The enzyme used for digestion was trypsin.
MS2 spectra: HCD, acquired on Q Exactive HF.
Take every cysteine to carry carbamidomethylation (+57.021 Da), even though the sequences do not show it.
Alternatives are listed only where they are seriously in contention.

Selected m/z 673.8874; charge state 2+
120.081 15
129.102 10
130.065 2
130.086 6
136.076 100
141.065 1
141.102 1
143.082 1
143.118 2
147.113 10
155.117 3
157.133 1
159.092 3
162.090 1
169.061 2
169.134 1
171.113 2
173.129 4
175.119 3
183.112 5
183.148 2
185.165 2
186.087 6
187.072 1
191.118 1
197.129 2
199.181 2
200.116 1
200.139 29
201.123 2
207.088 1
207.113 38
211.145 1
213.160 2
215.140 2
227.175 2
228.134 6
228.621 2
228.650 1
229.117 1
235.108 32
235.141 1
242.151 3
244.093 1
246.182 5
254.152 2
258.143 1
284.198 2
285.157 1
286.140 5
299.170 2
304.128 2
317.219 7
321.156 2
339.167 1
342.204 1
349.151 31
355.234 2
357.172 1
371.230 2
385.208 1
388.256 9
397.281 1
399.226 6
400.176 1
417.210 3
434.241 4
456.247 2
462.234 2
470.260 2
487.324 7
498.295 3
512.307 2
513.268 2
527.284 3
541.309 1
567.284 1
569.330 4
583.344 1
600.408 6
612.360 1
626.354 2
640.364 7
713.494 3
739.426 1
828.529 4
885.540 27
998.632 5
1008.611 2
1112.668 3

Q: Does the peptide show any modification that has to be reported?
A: None.

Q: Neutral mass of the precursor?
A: The neutral mass is 1345.760 Da, from (m/z − 1.00728) × 2.

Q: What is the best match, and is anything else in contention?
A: YANIGDIIVAAVK
Conf.: confident, 99%

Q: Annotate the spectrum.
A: 136.076 [imm(Y)]; 207.113 [a_2]; 235.108 [b_2]; 349.151 [b_3]; 200.139 [int NI-CO]; 885.540 [y_9]; 147.113 [y_1]; 129.102 [y_1-H2O]; 388.256 [y_4]; 487.324 [y_5]; 317.219 [y_3]; 130.086 [y_1-NH3]; 600.408 [y_6]; 186.087 [int AN]; 399.226 [int IGDI]; 228.134 [int NI]; 246.182 [y_2]; 286.140 [int IGD]; 998.632 [y_10]; 434.241 [a_4]; 713.494 [y_7]; 242.151 [int VAA]; 1112.668 [y_11]; 143.118 [int IG-CO]; 284.198 [int IVA]; 185.165 [int IV-CO]; 171.113 [int IG]; 321.156 [a_3]; 201.123 [int DI-CO]; 355.234 [int IVAA]; 371.230 [y_4-NH3]; 199.181 [int II-CO]; 462.234 [b_4]; 299.170 [int ANI]; 227.175 [int II]; 213.160 [int IV]; 342.204 [int DII]; 397.281 [int IIVA]; 285.157 [int NIG]; 229.117 [int DI]; 143.082 [int AA]

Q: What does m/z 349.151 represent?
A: m/z: 349.151 | Ion: b_3 | Description: the first 3 residues (YAN), charge 1+

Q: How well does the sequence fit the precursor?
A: Computed m/z 673.8876, giving -0.2 ppm error.